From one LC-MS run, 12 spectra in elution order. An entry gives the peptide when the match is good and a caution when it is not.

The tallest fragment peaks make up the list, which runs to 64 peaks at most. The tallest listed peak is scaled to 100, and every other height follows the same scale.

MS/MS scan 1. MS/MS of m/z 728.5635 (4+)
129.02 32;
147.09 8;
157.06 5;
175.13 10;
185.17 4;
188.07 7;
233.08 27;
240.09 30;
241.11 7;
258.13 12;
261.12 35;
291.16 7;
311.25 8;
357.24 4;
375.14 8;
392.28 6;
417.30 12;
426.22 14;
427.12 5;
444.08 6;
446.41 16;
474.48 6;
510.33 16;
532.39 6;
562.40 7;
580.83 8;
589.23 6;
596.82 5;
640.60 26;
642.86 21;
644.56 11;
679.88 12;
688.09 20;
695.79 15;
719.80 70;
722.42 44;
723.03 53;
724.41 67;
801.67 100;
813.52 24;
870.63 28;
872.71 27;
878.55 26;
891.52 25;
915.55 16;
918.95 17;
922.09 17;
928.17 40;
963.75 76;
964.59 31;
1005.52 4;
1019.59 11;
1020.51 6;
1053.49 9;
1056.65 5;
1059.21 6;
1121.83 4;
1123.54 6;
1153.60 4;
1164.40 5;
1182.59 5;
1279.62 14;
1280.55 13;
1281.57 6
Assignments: y1 +K 147.09 | y3 +SG 291.16 | y4 +T 392.28 | y10 1053.49 | y11 +E 1182.59 | y12 +P 1279.62 | y12++ 640.60 | y19++ 1059.21 | y22+++ +LGD 801.67 | b2 +ME 261.12 | b4 +NC(diox) 510.33 | y1-H2O 129.02 | y11-H2O 1164.40 | b3-H2O 357.24 | a2 233.08 | y13-NH3++ or y13-H2O++ 695.79 | precursor-H2O++++ 724.41 | y12 M+1 1280.55
Suggested sequence: MENC(diox)LGDSRHEAEKPETSENTETSGK (weak)

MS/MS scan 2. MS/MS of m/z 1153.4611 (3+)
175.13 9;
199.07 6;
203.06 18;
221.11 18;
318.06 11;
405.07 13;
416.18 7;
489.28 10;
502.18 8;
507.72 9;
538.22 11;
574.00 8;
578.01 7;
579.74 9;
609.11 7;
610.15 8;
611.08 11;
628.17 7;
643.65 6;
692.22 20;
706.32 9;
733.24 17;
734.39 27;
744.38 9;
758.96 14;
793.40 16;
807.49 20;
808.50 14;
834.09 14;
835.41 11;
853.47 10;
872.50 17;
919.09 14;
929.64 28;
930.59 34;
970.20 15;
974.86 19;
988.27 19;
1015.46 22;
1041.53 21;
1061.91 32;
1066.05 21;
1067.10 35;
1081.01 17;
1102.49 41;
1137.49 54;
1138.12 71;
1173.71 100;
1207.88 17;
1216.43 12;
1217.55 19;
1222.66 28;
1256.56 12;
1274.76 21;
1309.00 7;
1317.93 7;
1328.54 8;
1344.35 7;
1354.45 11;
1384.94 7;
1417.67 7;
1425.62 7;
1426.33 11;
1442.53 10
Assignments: y2 +SD 221.11 | y5 +DSD 538.22 | y13 1256.56 | b5 489.28 | b8++ +PFP 416.18 | b11 +SGS 1061.91 | b18++ 929.64 | b21++ +GSE 1066.05 | b25++ 1216.43 | b12-NH3 1173.71 | b16++ or y8-H2O 807.49
Suggested sequence: SRSASPFPSGSEHSAQEDGSEAAASDSSEADSDSD via the M+1 peak (very weak); alternatively SRSASPFPSGSEHSAQ(deam)EDGSEAAASDSSEADSDSD (very weak)
Either deamidation, or the instrument picked a heavier isotope.

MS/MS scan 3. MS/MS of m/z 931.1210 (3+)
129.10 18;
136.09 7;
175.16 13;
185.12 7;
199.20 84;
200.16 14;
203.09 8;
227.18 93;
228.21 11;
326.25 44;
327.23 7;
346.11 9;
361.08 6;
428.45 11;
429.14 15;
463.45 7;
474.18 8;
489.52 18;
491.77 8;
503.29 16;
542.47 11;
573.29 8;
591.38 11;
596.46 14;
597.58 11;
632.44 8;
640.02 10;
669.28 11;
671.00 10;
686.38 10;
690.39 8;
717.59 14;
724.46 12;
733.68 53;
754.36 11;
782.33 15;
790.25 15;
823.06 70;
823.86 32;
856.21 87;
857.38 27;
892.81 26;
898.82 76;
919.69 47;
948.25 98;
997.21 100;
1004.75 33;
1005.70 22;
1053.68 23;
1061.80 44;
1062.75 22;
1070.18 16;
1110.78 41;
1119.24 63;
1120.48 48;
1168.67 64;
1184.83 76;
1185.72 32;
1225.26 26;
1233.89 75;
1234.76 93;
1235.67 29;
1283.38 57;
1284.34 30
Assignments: y1 +R 175.16 | y4 +SLQ 503.29 | y10++ 591.38 | y17++ 997.21 | y18++ +L 1053.68 | y19++ +N 1110.78 | y21++ +MD 1233.89 | y22++ +V 1283.38 | b2 +LI 227.18 | b3 +V 326.25 | b6 +MDN 686.38 | y8-H3PO4++ 463.45 | y9-H3PO4++ 491.77 | y17-H3PO4+++ 632.44 | y20-H3PO4++ 1119.24 | b6-NH3 669.28 | a2 199.20 | b7-NH3 or y13-H2O++ 782.33 | precursor-H3PO4+++ 898.82
Suggested sequence: LIVMDNLGPEQERDTGS(ph)PQKSLQR (strong)
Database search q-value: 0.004

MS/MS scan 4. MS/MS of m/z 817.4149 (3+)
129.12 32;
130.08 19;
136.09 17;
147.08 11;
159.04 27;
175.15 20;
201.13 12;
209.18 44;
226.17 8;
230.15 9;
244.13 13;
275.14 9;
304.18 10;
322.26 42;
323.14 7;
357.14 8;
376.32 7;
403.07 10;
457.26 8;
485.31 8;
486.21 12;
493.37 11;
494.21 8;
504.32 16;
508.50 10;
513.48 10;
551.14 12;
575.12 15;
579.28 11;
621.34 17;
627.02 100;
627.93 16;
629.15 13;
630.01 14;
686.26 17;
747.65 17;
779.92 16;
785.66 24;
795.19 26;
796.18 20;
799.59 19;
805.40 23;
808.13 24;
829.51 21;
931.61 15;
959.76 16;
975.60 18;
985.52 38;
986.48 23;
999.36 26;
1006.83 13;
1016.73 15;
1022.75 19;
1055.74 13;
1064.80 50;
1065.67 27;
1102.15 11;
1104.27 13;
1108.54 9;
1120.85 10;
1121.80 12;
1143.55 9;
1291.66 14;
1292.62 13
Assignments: y1 +K 147.08 | y5 551.14 | y7++ +SL 376.32 | y9 +PH 985.52 | y9++ 493.37 | y18++ 931.61 | y20++ +LG 1016.73 | y21++ +P 1064.80 | y22++ +L 1121.80 | b2 +AH 209.18 | b3 +L 322.26 | b8 805.40 | b13++ 627.02 | b22++ 1102.15 | y1-H2O 129.12 | y2-H2O 230.15 | b3-H2O 304.18 | b23-H2O++ 1143.55 | y9 M+1 986.48
Suggested sequence: AHLPLGQ(deam)SNSCGSVLPHSLATMTK (weak); alternatively AHLPLGQSNSCGSVLPHSLATMTK via the M+1 peak (very weak); alternatively AHLPLGQSN(deam)SCGSVLPHSLATMTK (very weak)

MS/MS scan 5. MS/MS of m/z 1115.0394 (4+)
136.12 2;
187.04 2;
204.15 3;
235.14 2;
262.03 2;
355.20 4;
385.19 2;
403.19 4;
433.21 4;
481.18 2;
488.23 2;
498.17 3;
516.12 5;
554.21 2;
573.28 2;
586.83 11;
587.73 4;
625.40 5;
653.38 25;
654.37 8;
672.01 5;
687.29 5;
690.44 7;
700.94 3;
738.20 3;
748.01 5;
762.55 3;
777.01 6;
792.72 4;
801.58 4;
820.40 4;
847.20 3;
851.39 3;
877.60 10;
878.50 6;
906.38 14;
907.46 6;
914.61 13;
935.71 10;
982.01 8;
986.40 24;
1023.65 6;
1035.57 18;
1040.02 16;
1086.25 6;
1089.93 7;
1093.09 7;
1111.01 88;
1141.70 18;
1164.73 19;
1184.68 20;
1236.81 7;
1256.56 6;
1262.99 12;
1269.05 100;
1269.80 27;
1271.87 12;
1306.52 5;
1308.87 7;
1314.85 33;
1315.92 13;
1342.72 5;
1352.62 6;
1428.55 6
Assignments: y4 433.21 | y7 +GSL 690.44 | y9 +SE 906.38 | y10 +E 1035.57 | y11++ +H 586.83 | y17++ 914.61 | y34+++ 1269.05 | b4 403.19 | b6 +IH 653.38 | b13++ 762.55 | b15++ +TE 877.60 | b22++ 1271.87 | b31+++ 1184.68 | b4-H2O 385.19 | a6 625.40 | b10 or b30+++ 1141.70 | imm Y 136.12 | b6 M+1 654.37 | y9 M+1 907.46
Suggested sequence: VSDTIHPNNYLIRTEPEQGTLYSPEQTSLHESEGSLGNSR via the M+1 peak (moderate)

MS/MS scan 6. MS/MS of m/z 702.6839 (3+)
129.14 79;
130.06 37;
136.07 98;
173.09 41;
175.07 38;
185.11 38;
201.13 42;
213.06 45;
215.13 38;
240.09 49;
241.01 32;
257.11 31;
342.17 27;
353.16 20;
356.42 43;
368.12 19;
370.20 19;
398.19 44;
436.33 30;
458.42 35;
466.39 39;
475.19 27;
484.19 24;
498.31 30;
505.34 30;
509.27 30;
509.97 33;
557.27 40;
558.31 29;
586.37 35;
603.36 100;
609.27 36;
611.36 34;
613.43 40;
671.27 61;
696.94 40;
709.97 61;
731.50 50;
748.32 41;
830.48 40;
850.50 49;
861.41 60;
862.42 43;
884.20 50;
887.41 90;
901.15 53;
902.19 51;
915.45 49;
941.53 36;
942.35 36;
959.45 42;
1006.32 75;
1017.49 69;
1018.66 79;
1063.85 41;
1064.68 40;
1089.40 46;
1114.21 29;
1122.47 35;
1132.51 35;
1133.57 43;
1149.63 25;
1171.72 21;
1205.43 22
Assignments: y1 +R 175.07 | y5 671.27 | y9 959.45 | b9++ 466.39 | b10++ +S 509.97 | y4-NH3 498.31 | a5 484.19
Suggested sequence: QPQASQGHPSQSGSGRSPRR via the M+1 peak (very weak); alternatively RGSGDTSSLIDPDTSLSELR (very weak)
More than one sequence is compatible with the scan.

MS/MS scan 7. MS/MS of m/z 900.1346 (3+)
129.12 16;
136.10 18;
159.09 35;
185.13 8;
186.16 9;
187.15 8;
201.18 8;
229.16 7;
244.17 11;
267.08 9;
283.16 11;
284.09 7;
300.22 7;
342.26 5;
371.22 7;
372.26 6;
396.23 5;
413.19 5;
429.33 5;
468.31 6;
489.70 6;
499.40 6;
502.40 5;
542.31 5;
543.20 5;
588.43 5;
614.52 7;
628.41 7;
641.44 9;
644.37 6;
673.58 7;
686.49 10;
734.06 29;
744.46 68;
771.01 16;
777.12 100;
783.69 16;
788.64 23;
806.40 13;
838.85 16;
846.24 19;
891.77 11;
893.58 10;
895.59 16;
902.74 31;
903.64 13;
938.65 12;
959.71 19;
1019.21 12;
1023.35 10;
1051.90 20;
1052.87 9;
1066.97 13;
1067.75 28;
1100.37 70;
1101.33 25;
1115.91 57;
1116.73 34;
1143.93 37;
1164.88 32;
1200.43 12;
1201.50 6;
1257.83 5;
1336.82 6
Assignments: y2 +PK 244.17 | y20++ 1019.21 | y21++ +P 1067.75 | y23++ +PP 1164.88 | y23+++ 777.12 | y24++ +W 1257.83 | b2 +IA 185.13 | b3 +W 371.22 | b4 +P 468.31 | b5++ +P 283.16 | y1-H2O 129.12 | b6-H2O 644.37 | y22++ or y23-H3PO4++ 1115.91 | imm W 159.09
Suggested sequence: IAWPPPAELGGSGSALEEGIKVS(ph)KPK (weak); alternatively IAWPPPAELGGSGS(ph)ALEEGIKVSKPK (very weak); alternatively IAWPPPAELGGS(ph)GSALEEGIKVSKPK (very weak)
Same sequence; the site is what is uncertain.

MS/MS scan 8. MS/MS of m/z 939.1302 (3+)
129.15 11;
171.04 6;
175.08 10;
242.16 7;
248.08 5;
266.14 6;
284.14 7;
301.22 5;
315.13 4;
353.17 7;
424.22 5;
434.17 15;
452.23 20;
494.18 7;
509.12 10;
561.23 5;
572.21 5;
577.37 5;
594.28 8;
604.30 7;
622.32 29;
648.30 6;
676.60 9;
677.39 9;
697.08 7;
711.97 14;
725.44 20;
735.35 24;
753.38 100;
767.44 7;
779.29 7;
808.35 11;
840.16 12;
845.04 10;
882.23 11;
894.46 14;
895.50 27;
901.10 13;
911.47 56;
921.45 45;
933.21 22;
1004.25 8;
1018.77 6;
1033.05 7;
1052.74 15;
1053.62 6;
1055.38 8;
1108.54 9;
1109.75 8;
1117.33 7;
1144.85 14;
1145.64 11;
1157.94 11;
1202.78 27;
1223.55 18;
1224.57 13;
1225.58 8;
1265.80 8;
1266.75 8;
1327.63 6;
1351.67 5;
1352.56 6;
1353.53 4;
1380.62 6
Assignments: y1 +R 175.08 | y4 +SWL 561.23 | y5 +S 648.30 | y6 +M 779.29 | y9 +EAE 1108.54 | y10 +D 1223.55 | y11 +K 1351.67 | y11++ 676.60 | y12++ +A 711.97 | y19++ 1144.85 | y22+++ +LQD 882.23 | y23+++ +G 901.10 | b2 +LG 171.04 | b3 +L 284.14 | b12++ 697.08 | b18++ 1018.77 | b3-H2O 266.14 | b5-H2O 509.12 | b15-H2O++ 845.04 | precursor-H2O+++ 933.21 | y10 M+1 1224.57
Suggested sequence: LGLQDGKEYLFQAKDEAEMSSWLR via the M+1 peak (moderate); alternatively LGLQDGKEYLFQ(deam)AKDEAEMSSWLR (very weak)
Either deamidation, or the instrument picked a heavier isotope.

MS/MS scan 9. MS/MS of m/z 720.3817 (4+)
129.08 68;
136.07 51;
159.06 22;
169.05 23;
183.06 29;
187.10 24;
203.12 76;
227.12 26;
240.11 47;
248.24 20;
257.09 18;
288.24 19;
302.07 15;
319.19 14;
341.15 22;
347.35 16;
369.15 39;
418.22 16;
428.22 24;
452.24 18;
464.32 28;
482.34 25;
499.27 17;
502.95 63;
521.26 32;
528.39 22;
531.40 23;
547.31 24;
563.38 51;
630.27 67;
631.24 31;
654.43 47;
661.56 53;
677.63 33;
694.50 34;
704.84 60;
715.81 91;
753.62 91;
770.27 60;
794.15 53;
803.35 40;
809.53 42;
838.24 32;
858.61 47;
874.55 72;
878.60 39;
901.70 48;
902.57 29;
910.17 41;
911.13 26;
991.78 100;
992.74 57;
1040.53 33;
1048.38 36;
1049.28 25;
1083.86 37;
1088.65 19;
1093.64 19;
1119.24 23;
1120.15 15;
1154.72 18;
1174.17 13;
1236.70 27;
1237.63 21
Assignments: y3 +GSR 319.19 | y4 +V 418.22 | y5 +L 531.40 | y15++ 910.17 | y16++ +Y 991.78 | y17++ +L 1048.38 | y18++ +A 1083.86 | y19++ +A 1119.24 | y20++ +A 1154.72 | y21+++ +A 794.15 | y23+++ +EL 874.55 | b2 +QQ 257.09 | b4 +EL 499.27 | b20++ 1174.17 | y3-NH3 302.07 | b4-NH3 482.34 | y16+++ or y11++ 661.56 | y20+++ or b14-H2O++ 770.27 | precursor-H2O++++ 715.81 | imm Y 136.07
Suggested sequence: QQELAAAALYQQLQHQHFLQLVGSR via the M+1 peak (moderate)

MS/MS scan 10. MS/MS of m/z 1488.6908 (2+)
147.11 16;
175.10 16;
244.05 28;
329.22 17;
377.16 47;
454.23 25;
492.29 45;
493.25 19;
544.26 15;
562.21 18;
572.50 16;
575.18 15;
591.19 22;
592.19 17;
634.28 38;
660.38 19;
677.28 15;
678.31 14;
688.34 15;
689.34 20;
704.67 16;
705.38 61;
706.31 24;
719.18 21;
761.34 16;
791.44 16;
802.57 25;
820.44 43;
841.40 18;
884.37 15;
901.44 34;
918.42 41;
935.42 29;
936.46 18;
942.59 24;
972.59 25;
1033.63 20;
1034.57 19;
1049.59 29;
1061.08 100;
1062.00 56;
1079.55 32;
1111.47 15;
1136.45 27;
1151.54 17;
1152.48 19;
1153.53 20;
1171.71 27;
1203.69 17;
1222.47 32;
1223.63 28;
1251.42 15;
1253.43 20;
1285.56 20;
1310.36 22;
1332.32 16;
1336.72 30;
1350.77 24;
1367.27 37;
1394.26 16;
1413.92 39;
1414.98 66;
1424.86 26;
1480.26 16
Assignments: y1 +K 147.11 | y3 +MV 377.16 | y4 +D 492.29 | y5 +V 591.19 | y6 +N 705.38 | y7 +D 820.44 | y8 +D 935.42 | y10 +CI 1151.54 | y11 +A 1222.47 | y18++ 972.59 | y20++ +VD 1079.55 | y25++ 1367.27 | y26++ +D 1424.86 | b3 +GAD 244.05 | b6 +INY 634.28 | b9 +ANV 918.42 | b12 +DGL 1203.69 | b5-NH3 454.23 | b9-NH3 901.44 | a4 329.22 | a7 677.28 | a8 791.44 | b7-NH3 or y6-NH3 688.34 | y21++ or b22++ 1136.45 | y4 M+1 493.25 | y6 M+1 706.31 | y8 M+1 936.46 | y11 M+1 1223.63
Suggested sequence: GADINYANVDGLTALHQ(deam)ACIDDNVDMVK (weak); alternatively GADINYANVDGLTALHQACIDDN(deam)VDMVK (very weak)
Same sequence; the site is what is uncertain.

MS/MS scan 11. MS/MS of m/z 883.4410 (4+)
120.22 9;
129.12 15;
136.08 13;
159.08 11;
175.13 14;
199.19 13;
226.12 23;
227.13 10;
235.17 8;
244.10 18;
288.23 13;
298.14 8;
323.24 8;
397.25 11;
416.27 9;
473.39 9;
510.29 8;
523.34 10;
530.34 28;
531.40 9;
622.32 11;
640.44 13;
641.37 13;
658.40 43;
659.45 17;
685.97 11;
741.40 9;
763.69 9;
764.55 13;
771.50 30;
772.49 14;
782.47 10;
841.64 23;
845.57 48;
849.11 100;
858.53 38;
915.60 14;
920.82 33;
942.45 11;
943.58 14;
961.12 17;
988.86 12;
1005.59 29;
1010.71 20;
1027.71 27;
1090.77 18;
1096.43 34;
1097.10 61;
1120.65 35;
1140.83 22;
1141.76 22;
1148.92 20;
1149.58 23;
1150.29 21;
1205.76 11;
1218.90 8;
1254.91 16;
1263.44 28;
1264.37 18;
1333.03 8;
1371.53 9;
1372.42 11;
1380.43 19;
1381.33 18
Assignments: y1 +R 175.13 | y2 +L 288.23 | y3 +Q 416.27 | y4 +N 530.34 | y5 +Q 658.40 | y6 +L 771.50 | y7 +S 858.53 | y8 +F 1005.59 | y9 +D 1120.65 | y13++ 849.11 | y28+++ 1096.43 | b2 +EN 244.10 | b18++ 1010.71 | b21++ +YNI 1205.76 | b22++ +D 1263.44 | b2-H2O 226.12 | b3-H2O 323.24 | b5-H2O 523.34 | b6-H2O 622.32 | b6 or y5-H2O 640.44 | y23+++ or b24+++ 920.82 | y23++ or b24++ 1380.43 | imm F 120.22 | imm Y 136.08 | imm W 159.08 | y4 M+1 531.40 | y5 M+1 659.45 | y6 M+1 772.49
Suggested sequence: ENPSLVMPPKPADRTAEWYNIDFSLQNQLR via the M+1 peak (very weak); alternatively ENPSLVMPPKPADRTAEWYN(deam)IDFSLQNQLR (very weak); alternatively ENPSLVMPPKPADR(cit)TAEWYNIDFSLQNQLR (very weak)

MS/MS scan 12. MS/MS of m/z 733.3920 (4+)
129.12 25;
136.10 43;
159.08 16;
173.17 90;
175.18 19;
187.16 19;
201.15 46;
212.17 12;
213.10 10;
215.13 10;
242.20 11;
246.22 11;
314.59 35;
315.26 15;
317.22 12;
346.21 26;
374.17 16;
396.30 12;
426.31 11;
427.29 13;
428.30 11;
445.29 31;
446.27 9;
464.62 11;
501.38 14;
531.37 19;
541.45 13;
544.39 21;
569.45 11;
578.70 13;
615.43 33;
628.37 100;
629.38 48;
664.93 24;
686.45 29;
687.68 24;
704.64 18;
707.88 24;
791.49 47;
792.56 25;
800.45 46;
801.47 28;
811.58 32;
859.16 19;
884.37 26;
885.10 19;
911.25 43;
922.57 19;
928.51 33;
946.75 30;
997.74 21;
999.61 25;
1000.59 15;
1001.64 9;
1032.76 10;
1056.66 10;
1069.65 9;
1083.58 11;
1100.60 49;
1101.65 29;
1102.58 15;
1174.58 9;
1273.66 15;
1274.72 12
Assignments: y2 +VK 246.22 | y3 +A 317.22 | y4 +Q 445.29 | y5 +V 544.39 | y6 +A 615.43 | y7 +A 686.45 | y8 +N 800.45 | y9 +Q 928.51 | y10 +A 999.61 | y11 +T 1100.60 | y18++ 922.57 | y26+++ 911.25 | b2 +SL 201.15 | b11 1174.58 | b12 +V 1273.66 | y1-H2O 129.12 | y11-NH3 1083.58 | a2 173.17 | y4-H2O or b4-H2O 427.29 | y4 M+1 446.27 | y8 M+1 801.47 | y11 M+1 1101.65 | b12 M+1 1274.72
Suggested sequence: SLEDALNRTSSVTLQ(deam)TITAQNAAVQAVK (weak); alternatively SLEDALNRTSSVTLQTITAQNAAVQAVK via the M+1 peak (very weak)
Either deamidation, or the instrument picked a heavier isotope.

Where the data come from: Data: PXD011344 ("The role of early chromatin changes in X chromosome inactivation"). organism=Mus musculus. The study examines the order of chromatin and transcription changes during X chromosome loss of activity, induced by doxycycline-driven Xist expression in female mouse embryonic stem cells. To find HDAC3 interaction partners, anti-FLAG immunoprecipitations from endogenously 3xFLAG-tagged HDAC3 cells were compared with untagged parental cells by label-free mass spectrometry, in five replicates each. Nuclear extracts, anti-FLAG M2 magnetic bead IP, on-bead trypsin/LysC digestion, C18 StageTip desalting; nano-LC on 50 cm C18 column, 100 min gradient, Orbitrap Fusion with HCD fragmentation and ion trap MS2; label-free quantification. Recorded for this sample: strain: TX1072 female embryonic stem cell line or derived clone; material: embryonic stem cell nuclear extract; extract: anti-FLAG immunoprecipitation, on-bead digest. The peptides come from proteins digested with trypsin. These are HCD spectra acquired on Orbitrap Fusion. Fragment tolerance: 0.5 m/z.